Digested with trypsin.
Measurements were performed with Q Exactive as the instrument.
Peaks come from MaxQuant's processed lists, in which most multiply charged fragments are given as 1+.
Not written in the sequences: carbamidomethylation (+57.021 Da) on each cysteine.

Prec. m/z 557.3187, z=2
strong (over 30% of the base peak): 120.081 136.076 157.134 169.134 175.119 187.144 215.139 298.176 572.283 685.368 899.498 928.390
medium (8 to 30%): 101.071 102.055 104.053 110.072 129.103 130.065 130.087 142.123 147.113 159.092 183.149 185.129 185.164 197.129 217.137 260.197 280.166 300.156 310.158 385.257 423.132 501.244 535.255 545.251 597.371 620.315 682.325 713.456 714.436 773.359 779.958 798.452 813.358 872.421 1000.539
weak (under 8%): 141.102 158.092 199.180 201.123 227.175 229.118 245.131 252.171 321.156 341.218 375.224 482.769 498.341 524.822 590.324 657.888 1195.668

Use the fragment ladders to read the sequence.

For the precursor at m/z 557.3187 in charge state 2+, the neutral mass is 1112.623 Da.

For the y series, read from the C-terminus and start from water plus a proton (19.018):
y1 175.119: +156.101 = R
y3 501.244: +326.125 = maybe Y + Y
y4 572.283: +71.039 = A
y5 685.368: +113.085 = L/I
y6 798.452: +113.084 = L/I
y7 899.498: +101.046 = T
y8 1000.539: +101.041 = T
Subtracting the last y ion from MH+: 113.09 = L/I

Result: LTTLLA(326.125 Da)R, incomplete where a mass is shown. L is written for L/I.

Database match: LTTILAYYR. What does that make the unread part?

326.125 Da is YY, whose residues add up to 326.127.
Its calculated mass is 1112.623 Da, and the precursor gives 1112.623.

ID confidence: 0.99
Annotated peaks:
Imm-Y 136.076
int. LA-CO 157.134
y1-NH3 158.092
y1 175.119
int. LA 185.129
a2 187.144
b2-H2O 197.129
int. IL-CO 199.180
b2 215.139
int. IL 227.175
b3-H2O 298.176
y2-NH3 321.156
y3 501.244
y4 572.283
y5 685.368
y6 798.452
y7 899.498
y8 1000.539